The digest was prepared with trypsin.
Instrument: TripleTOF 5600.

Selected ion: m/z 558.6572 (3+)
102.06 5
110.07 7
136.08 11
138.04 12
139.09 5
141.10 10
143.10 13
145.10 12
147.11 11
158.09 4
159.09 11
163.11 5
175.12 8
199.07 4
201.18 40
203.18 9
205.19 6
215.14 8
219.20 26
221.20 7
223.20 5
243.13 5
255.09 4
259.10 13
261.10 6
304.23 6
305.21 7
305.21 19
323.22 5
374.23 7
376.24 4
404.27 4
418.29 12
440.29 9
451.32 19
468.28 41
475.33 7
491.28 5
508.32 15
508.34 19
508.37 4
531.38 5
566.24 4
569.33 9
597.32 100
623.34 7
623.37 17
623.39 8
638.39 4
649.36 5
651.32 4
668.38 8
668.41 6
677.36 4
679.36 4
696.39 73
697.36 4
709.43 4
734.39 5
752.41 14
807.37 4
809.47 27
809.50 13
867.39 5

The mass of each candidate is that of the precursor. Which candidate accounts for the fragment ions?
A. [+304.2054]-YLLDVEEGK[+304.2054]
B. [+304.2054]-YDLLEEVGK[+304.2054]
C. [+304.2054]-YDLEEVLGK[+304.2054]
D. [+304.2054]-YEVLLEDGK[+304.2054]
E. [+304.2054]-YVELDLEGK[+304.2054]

D: [+304.2054]-YEVLLEDGK[+304.2054]. b and y ions matched in the spectrum: 4 for A, 5 for B, 4 for C, 8 for D and 5 for E.

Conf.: 99%
Interpreted peaks: b2 597.32; b3 696.39; b1 468.28; b4 809.47; cleaved tag 305.21; y1 451.32; y2 508.34; y3 623.37; y4 752.41; immonium Y 136.08; a2 569.33; a1 440.29; a3 668.38; internal LE-CO 215.14; y4-H2O 734.39; internal LE 243.13; immonium E 102.06